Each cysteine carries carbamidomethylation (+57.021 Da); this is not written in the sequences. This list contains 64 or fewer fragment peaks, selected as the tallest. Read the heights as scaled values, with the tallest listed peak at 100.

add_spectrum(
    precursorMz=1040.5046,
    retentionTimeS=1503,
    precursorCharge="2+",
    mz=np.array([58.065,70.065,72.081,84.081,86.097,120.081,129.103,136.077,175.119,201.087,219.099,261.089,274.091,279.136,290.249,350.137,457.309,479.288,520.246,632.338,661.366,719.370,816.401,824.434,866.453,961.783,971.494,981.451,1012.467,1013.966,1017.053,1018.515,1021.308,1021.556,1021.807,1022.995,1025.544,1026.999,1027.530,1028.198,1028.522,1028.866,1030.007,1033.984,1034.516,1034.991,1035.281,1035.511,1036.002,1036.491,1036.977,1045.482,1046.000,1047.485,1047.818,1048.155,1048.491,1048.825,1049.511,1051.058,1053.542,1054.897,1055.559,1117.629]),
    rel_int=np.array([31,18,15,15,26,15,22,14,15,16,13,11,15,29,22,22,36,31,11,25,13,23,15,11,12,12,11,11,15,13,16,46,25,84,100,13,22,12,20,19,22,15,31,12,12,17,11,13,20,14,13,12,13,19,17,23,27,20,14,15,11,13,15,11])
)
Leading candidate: QVYQISPFNEPTGVAVMEA
Confidence in the match: 0.55
Labelled peaks:
- 86.10: immonium L/I
- 632.34: b5
- 719.37: b6
- 350.14: y3
- 70.07: immonium P
- 201.09: y2-H2O
- 72.08: immonium V
- 120.08: immonium F
- 136.08: immonium Y
- 219.10: y2
- 520.25: y5

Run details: For digestion, trypsin was used. Fragmentation mode: CID.